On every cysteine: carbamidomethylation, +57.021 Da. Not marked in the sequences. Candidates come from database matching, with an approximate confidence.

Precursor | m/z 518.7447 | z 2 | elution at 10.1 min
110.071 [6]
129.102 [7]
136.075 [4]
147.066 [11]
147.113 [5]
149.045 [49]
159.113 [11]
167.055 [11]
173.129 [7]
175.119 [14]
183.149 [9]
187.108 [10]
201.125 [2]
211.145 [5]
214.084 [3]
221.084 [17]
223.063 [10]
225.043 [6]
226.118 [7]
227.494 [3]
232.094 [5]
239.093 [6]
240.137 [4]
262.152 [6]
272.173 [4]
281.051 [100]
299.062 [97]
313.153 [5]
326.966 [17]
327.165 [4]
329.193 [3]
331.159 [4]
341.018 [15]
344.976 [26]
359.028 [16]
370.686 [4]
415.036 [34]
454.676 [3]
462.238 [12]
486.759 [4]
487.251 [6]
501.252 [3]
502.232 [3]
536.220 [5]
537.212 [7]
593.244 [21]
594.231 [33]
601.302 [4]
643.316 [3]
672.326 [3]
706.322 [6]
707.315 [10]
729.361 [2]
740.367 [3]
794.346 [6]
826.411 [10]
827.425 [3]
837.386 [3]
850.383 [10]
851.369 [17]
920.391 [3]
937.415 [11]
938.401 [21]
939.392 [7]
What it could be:
#1 VSGSLGGGSCR (probable)
Formula: C39H69N15O16S; Theoretical neutral mass: 1035.4767 Da; Error: -1.8 ppm; Matched intensity: 14%; Bond coverage: 6 of 10
Labelled peaks:
a2	159.113
y1	175.119
b2	187.108
b3-H2O	226.118
b4-H2O	313.153
b4	331.159
y5	536.220
y6	593.244
y7	706.322
y9	850.383
y10-NH3	920.391
y10	937.415

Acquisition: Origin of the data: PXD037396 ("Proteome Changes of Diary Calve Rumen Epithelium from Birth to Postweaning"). Source species: Bos taurus. Conditions of this sample: strain: Holstein; material: rumen epithelium. Digest: trypsin. Spectra from Q Exactive HF, fragmentation method HCD.